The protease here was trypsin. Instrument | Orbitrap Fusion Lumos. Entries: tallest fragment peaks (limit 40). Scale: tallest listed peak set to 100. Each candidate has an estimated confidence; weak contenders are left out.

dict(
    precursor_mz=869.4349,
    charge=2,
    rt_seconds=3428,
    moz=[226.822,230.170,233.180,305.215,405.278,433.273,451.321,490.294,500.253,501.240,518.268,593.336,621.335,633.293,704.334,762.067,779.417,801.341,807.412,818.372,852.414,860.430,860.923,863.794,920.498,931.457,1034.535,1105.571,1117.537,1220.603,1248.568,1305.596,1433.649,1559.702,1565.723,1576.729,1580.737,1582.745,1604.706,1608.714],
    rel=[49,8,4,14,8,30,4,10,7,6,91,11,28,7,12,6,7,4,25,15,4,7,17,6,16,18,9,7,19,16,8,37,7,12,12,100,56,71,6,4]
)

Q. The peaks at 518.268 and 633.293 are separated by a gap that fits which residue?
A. The spacing comes out at 115.025. That corresponds to aspartate (D), residue mass 115.027.

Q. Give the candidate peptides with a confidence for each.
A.
#1 (+304.21)-QGMWLNADQQSR (99%)

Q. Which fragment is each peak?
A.
* 518.268 = y4
* 633.293 = y5
* 704.334 = y6
* 818.372 = y7
* 931.457 = y8
* 1117.537 = y9
* 1248.568 = y10
* 1305.596 = y11
* 433.273 = b1
* 490.294 = b2
* 621.335 = b3
* 807.412 = b4
* 920.498 = b5
* 1034.535 = b6
* 1105.571 = b7
* 1220.603 = b8
* 500.253 = y4-H2O
* 501.240 = y4-NH3
* 801.341 = y7-NH3
* 405.278 = a1
* 593.336 = a3
* 779.417 = a4
* 860.430 = precursor-H2O^2+
* 860.923 = precursor-NH3^2+
* 305.215 = tag ion

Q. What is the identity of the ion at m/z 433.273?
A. The peak at m/z 433.273 is b1: the first residue (Q), charge 1+.

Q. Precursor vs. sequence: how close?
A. Using the theoretical m/z of 869.4367, one obtains an error of -2.1 ppm.

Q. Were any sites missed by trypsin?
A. The peptide contains none.